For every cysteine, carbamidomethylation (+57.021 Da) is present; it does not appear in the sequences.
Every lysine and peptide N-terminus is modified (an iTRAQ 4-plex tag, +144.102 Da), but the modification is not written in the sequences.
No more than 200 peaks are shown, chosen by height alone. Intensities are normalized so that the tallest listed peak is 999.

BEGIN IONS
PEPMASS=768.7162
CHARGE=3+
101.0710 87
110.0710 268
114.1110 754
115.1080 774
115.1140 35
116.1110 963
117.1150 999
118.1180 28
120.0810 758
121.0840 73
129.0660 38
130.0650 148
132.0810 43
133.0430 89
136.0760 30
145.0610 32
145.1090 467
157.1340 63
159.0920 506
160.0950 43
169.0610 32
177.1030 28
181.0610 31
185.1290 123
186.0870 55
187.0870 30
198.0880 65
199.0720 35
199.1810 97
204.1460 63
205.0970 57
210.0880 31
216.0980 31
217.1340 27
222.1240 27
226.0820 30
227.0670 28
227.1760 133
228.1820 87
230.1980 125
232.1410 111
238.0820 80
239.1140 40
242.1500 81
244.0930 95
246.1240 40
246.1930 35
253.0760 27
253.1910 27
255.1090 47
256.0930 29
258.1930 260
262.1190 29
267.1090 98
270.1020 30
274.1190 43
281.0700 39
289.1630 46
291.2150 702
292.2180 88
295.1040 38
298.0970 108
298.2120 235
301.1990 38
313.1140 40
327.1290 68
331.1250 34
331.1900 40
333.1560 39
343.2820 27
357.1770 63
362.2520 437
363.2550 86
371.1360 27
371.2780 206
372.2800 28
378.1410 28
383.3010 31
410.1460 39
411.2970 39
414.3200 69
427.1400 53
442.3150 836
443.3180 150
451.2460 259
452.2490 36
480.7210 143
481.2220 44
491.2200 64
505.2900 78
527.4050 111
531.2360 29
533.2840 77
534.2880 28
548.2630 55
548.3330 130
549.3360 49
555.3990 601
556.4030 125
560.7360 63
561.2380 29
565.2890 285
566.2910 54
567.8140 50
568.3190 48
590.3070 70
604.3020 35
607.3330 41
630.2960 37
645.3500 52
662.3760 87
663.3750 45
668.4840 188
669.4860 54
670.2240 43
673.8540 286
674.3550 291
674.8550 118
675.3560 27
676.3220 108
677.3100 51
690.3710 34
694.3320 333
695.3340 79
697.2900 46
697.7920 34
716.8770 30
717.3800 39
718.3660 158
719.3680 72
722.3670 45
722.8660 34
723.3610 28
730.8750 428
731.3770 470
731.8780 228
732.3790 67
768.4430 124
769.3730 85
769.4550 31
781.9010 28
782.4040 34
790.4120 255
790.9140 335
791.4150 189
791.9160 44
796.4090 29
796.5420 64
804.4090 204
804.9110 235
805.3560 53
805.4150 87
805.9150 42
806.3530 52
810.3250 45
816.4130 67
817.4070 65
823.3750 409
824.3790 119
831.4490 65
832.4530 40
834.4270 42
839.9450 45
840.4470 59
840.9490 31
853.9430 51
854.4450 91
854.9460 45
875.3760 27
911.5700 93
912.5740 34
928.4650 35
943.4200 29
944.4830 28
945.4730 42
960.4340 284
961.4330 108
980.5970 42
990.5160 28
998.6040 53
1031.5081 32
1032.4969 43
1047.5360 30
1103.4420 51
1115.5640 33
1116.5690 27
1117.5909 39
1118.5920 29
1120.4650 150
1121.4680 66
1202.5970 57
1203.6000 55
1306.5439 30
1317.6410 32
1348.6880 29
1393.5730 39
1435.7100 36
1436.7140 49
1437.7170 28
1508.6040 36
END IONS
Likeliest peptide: LLALLQDSWCHEENCK
Chance of being right: 0.99
Formula: C94[13C]6H158N26[15N]2O30S2; Calculated monoisotopic mass: 2303.1282 Da; Error: -0.6 ppm; Measured neutral mass: 2303.127 Da; Residues whose order the peaks leave open: none
What each peak is: 101.0710 imm. Q, 110.0710 imm. H, 114.1110 tag reporter, 115.1080 tag reporter, 115.1140 tag reporter, 116.1110 tag reporter, 117.1150 tag reporter, 118.1180 tag reporter iso1, 133.0430 imm. C(cam), 145.1090 whole tag, 157.1340 int LA-CO, 159.0920 imm. W, 160.0950 imm. W iso1, 185.1290 int LA, 199.1810 int LL-CO, 216.0980 int QD-CO, 227.1760 int LL, 230.1980 a1, 239.1140 int HE-CO, 242.1500 int LQ, 244.0930 int QD, 246.1240 int SW-CO, 258.1930 b1, 267.1090 int HE, 270.1020 int CH-CO, 274.1190 int SW, 291.2150 y1, 292.2180 y1 iso1, 298.0970 int CH, 298.2120 int LAL, 313.1140 int QDS-H2O, 331.1250 int QDS, 343.2820 a2, 357.1770 int LQD, 371.2780 b2, 372.2800 b2 iso1, 411.2970 int LALL, 414.3200 a3, 427.1400 int CHE, 442.3150 b3, 443.3180 b3 iso1, 451.2460 y2, 452.2490 y2 iso1, 480.7210 y6^2, 481.2220 y6^2 iso1, 527.4050 a4, 548.2630 y3-NH3, 555.3990 b4, 556.4030 b4 iso1, 560.7360 y7^2, 561.2380 y7^2 iso1, 565.2890 y3, 566.2910 y3 iso1, 668.4840 b5, 669.4860 b5 iso1, 676.3220 y4-H2O, 677.3100 y4-NH3, 694.3320 y4, 695.3340 y4 iso1, 697.2900 y9^2, 697.7920 y9^2 iso1, 796.5420 b6, 810.3250 y11-NH3^2, 823.3750 y5, 824.3790 y5 iso1, 875.3760 y12^2, 911.5700 b7, 912.5740 b7 iso1, 960.4340 y6, 961.4330 y6 iso1, 980.5970 b8-H2O, 998.6040 b8, 1103.4420 y7-NH3, 1120.4650 y7, 1121.4680 y7 iso1, 1306.5439 y8, 1393.5730 y9, 1508.6040 y10

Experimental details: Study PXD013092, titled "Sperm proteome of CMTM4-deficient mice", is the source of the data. Sample organism: Mus musculus. The sample: material: sperm; itraq mix: Cmtm4 knockout and wild type. Proteins were digested with trypsin. Spectrometer: Q Exactive.